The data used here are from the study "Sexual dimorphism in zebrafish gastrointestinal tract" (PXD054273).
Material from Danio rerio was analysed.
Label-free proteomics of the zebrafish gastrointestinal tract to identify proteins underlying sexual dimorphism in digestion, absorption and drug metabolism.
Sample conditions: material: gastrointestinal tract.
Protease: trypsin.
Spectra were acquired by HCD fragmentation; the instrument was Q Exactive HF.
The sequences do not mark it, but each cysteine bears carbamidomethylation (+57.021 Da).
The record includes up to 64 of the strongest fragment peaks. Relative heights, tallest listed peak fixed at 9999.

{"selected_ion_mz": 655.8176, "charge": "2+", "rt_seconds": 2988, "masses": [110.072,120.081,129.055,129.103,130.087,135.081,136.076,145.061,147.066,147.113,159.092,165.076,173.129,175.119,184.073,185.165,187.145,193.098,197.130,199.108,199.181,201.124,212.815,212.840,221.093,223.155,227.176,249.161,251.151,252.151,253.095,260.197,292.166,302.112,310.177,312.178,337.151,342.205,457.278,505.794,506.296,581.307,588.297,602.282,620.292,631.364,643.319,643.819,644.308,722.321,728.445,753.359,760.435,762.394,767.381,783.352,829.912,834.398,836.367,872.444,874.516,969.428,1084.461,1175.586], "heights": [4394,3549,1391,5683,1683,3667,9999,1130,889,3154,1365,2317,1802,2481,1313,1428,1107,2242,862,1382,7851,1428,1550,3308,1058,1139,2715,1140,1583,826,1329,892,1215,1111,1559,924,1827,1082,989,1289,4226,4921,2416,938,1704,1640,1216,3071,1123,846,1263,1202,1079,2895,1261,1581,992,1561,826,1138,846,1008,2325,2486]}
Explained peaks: 620.29 [y5]; 783.35 [y6]; 969.43 [y7]; 1084.46 [y8]; 227.18 [b2]; 342.21 [b3]; 602.28 [y5-H2O]; 199.18 [a2]; 136.08 [immonium Y]; 159.09 [immonium W]
Best hit: ILDWYKENTE (prob. 65%)
Neutral mass: 1309.621 Da